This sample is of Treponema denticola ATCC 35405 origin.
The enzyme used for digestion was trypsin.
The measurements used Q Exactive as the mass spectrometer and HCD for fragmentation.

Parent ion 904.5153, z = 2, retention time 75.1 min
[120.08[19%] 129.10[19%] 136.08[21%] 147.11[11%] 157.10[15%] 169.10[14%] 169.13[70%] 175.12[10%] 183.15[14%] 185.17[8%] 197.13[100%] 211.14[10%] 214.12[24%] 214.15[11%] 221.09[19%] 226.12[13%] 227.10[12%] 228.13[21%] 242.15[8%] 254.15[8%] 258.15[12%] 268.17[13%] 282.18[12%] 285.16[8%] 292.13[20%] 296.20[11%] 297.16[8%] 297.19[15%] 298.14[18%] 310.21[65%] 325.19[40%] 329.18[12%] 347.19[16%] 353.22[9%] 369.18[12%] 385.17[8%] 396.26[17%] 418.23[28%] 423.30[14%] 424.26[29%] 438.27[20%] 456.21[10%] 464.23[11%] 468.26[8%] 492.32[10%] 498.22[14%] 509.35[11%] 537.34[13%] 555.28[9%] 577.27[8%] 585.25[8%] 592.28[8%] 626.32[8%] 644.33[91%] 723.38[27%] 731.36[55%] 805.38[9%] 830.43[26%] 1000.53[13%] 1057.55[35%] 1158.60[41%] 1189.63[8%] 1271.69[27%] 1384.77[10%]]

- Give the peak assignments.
  a2 129.10, y1 147.11, b2 157.10, int. AP 169.10, int. PV-CO 169.13, int. PV 197.13, int. GAP 226.12, int. PE 227.10, b3 228.13, y2-H2O 258.15, int. APV 268.17, a4 297.19, int. PEA 298.14, int. PVI 310.21, b4 325.19, y3-H2O 329.18, y3 347.19, int. PEAA 369.18, int. SPEA 385.17, a5 396.26, y4 418.23, int. PVIL 423.30, b5 424.26, int. PEAAE 498.22, a6 509.35, b6 537.34, y6-H2O 626.32, y6 644.33, y7 731.36, y8 830.43, y10 1000.53, y11 1057.55, y12 1158.60, y13 1271.69, y14 1384.77

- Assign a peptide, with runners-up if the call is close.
  VGAPVILTGGIVSPEAAEK, very strong

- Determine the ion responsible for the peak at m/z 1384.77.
  m/z 1384.77 is due to y14, that is, the last 14 residues (ILTGGIVSPEAAEK), charge 1+.

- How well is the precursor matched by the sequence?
  The m/z calculates to 904.5118, so the error is +3.8 ppm.

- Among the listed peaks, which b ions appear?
  b2, b3, b4, b5 and b6.

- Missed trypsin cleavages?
  No site was missed.